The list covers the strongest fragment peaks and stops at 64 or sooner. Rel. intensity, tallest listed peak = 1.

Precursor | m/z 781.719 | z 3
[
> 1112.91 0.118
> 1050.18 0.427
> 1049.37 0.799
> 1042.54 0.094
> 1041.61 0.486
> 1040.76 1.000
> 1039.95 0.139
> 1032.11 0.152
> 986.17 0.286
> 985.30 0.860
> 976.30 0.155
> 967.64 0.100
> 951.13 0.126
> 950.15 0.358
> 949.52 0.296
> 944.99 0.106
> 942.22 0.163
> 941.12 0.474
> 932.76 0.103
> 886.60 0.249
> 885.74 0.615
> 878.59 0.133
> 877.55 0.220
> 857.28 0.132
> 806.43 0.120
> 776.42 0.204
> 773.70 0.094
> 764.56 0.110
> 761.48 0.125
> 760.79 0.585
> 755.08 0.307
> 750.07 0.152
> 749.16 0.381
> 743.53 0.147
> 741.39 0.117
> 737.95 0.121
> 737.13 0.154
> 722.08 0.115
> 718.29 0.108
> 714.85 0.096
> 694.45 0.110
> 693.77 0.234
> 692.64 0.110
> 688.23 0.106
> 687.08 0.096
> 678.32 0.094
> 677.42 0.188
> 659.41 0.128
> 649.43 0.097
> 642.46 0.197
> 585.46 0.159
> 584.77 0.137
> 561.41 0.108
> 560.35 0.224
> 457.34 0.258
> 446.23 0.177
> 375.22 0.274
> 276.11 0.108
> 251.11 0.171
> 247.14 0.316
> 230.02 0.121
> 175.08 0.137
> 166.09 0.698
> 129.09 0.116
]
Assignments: 175.08 = y1 +R, 457.34 = y4 +PGK, 677.42 = y6 +GY, 806.43 = y7 +E, 877.55 = y8 +A, 642.46 = y11++ +N[Deamidated]KY, 857.28 = y15++, 885.74 = y16++ +G, 949.52 = y17++ +Q, 985.30 = y18++ +A, 1049.37 = y19++ +Q, 247.14 = b2 +VM[Oxidation], 375.22 = b3 +Q, 446.23 = b4 +A, 718.29 = b7 +QGS, 659.41 = y6-H2O, 749.16 = y13++ or y20+++, 678.32 = y6 M+1, 878.59 = y8 M+1
Best candidate: VM[Oxidation]QAQGSQLTN[Deamidated]KYAEGYPGKR (prob. 0.85) or anything else (prob. 0.15)
Modifications: oxidation on M2 and deamidation on N11 | Explained intensity: 36% | Observed mass: 2342.135 Da | Order not fixed by the main ion series: V1-M2, Q8-T10, N11-Y13, G16-Y17, P18-K20

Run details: Digestion enzyme: trypsin. Mass spectrometer: Orbitrap Fusion. Fragmentation method: HCD. Fragment masses are of low resolution, good to about 0.5 m/z.